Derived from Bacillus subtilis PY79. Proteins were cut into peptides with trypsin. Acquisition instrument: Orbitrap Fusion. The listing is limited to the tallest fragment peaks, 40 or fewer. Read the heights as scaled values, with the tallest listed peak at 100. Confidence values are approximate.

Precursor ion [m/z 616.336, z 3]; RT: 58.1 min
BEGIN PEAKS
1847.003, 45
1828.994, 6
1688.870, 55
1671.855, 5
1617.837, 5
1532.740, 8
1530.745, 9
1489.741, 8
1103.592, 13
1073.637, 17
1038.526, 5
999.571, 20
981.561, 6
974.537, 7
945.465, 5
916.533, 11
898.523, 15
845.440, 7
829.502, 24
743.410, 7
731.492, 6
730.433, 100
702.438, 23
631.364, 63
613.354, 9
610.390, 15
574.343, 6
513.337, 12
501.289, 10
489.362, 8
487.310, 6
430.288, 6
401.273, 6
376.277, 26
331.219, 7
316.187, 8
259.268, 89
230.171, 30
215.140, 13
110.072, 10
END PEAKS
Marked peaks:
376.277 y1
331.219 b1
487.310 y2-H2O
1847.003 precursor
230.171 whole tag
Candidate sequences:
1. (tmt)-TQLGDQYTALEK(tmt) with a sodium ion in place of a proton (+21.982 Da) (unlocalised) (25%)
2. (tmt)-TPMDMSIFYRK(tmt) (5%)
3. something unlisted (70%)
Different peptides fit this precursor.
Precursor neutral mass: 1845.986 Da